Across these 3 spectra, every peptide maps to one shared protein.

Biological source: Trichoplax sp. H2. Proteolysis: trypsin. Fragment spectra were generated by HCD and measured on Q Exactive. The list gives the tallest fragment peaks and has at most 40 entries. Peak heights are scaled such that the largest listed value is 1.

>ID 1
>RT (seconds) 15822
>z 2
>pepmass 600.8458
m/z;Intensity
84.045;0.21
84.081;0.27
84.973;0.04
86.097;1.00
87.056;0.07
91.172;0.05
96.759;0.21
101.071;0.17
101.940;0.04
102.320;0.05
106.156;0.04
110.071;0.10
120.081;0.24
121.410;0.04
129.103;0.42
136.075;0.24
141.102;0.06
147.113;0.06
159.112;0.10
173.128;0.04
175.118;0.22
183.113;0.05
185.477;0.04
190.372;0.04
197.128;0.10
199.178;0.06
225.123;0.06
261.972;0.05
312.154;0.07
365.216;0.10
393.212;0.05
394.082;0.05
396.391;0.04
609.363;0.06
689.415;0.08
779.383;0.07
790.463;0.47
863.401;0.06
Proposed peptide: [-17.0265]-QLSVTSTQLLK
Confidence: 99%
Other candidates: nothing close
Identified fragments: [(86.097, "L/I immonium"), (790.463, "y7"), (129.103, "y1-H2O"), (84.081, "K-NH3 immonium"), (84.045, "a1"), (101.071, "Q immonium"), (197.128, "a2"), (689.415, "y6"), (312.154, "b3"), (225.123, "b2"), (147.113, "y1"), (393.212, "b4-H2O")]

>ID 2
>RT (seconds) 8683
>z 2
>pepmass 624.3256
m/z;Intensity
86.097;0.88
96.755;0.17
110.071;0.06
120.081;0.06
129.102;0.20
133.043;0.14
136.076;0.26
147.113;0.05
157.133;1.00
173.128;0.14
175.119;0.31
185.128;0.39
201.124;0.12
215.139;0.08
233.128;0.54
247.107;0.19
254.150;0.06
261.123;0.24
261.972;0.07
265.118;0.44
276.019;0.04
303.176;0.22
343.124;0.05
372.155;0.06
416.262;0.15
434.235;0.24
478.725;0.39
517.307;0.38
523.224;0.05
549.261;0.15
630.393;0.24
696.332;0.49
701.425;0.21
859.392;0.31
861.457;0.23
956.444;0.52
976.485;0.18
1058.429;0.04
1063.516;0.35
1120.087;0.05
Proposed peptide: ALSDC[+57.0215]ALTIQR
Confidence: 99%
Other candidates: nothing close
Identified fragments: [(157.133, "a2"), (86.097, "L/I immonium"), (185.128, "b2"), (517.307, "y4"), (1063.516, "y9"), (175.119, "y1"), (630.393, "y5"), (861.457, "y7"), (303.176, "y2"), (701.425, "y6"), (976.485, "y8"), (416.262, "y3"), (173.128, "internal LS-CO"), (133.043, "C(cam) immonium"), (201.124, "internal LS"), (215.139, "internal LT"), (254.150, "b3-H2O")]
Another precursor seems to contribute: EYPYFDSATR [z=2] - y4 434.235, y5 549.261, y6 696.332, y7 859.392, y8 956.444

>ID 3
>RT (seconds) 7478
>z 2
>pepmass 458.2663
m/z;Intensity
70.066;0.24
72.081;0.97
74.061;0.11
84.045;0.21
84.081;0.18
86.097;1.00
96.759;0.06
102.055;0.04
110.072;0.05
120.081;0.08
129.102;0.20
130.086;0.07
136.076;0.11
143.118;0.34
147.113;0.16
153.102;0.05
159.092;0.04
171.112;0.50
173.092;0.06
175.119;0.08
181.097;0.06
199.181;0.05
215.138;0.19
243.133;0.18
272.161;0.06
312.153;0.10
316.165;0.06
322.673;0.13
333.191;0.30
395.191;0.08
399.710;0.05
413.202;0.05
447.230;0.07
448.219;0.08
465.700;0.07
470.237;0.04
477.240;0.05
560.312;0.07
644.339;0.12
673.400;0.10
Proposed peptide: IELLNASR
Confidence: 98%
Other candidates: nothing close
Identified fragments: [(86.097, "L/I immonium"), (333.191, "y3"), (84.045, "E-H2O immonium"), (215.138, "a2"), (243.133, "b2"), (673.400, "y6"), (175.119, "y1"), (447.230, "y4"), (560.312, "y5"), (316.165, "y3-NH3"), (102.055, "E immonium")]

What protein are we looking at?
AH domain-containing protein (TRIADDRAFT_2519, B3RR81, Trichoplax adhaerens).

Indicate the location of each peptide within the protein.
QLSVTSTQLLK (56-66), ALSDCALTIQR (139-149), IELLNASR (207-214).

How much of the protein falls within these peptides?
Sequence coverage is 7% (30 of 456 residues).